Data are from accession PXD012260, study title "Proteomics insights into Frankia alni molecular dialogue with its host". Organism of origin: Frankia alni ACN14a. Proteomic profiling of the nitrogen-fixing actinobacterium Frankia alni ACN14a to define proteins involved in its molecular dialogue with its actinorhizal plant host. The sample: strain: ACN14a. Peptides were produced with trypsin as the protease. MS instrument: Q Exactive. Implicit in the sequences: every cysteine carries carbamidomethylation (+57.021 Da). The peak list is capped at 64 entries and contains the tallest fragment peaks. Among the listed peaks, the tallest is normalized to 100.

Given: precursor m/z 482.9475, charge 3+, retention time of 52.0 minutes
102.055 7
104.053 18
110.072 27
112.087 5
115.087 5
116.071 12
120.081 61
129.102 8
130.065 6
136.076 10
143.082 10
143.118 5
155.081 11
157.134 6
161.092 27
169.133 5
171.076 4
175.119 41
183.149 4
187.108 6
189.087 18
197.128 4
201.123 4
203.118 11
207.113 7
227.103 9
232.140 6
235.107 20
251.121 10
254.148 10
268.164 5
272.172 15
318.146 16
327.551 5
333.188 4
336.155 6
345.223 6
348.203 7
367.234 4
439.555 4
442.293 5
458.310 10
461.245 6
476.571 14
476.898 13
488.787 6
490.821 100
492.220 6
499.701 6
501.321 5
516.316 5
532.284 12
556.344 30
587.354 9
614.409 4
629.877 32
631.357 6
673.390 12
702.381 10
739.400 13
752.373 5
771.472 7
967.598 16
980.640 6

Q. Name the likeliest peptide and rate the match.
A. TSFMPGVLLAVRR - 99%

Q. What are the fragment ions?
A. 104.05 (imm(M)), 112.09 (imm(R-NH3)), 120.08 (imm(F)), 155.08 (PG internal), 161.09 (a(2)), 171.08 (b(2)-H2O), 175.12 (y(1)), 189.09 (b(2)), 207.11 (SF-CO internal), 235.11 (SF internal), 254.15 (PGV internal), 318.15 (b(3)-H2O), 336.16 (b(3)), 367.23 (PGVL internal), 442.29 (y(8)^2), 490.82 (y(9)^2), 501.32 (y(4)), 556.34 (y(10)^2), 614.41 (y(5)), 629.88 (y(11)^2), 673.39 (y(12)^2), 980.64 (y(9))
Another precursor seems to contribute: MPLHPVAIELLGR, charge 3, m/z 482.61; its peaks: 232.14 (y(2)), 345.22 (y(3)), 458.31 (y(4)), 587.35 (y(5)), 771.47 (y(7)), 967.60 (y(9))